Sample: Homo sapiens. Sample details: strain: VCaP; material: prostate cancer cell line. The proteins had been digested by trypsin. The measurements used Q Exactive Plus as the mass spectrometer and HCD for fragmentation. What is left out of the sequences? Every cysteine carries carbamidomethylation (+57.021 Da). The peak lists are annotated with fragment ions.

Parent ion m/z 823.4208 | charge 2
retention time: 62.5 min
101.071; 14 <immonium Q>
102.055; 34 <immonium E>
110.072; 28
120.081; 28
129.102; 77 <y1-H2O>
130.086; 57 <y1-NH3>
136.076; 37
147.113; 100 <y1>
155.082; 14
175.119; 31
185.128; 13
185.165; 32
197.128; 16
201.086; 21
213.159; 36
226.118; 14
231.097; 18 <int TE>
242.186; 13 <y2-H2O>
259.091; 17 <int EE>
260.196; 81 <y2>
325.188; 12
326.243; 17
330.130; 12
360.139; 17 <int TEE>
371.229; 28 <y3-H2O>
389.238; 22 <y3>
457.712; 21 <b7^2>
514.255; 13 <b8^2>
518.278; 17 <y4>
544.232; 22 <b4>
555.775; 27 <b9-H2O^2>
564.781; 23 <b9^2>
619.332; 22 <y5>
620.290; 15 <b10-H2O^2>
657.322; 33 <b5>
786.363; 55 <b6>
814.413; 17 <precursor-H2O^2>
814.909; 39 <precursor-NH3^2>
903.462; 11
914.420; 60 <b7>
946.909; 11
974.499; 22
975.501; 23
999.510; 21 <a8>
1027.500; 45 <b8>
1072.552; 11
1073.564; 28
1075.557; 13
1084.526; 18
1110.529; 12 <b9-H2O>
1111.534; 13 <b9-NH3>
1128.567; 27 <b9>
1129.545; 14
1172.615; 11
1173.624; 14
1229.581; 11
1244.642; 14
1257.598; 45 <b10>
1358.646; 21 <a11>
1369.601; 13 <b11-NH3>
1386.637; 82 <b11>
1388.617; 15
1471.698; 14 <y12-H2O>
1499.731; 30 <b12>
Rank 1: REEEIEQLTEELK - 99%
Intensity explained: 69%
Order not fixed by the main ion series: R1-E4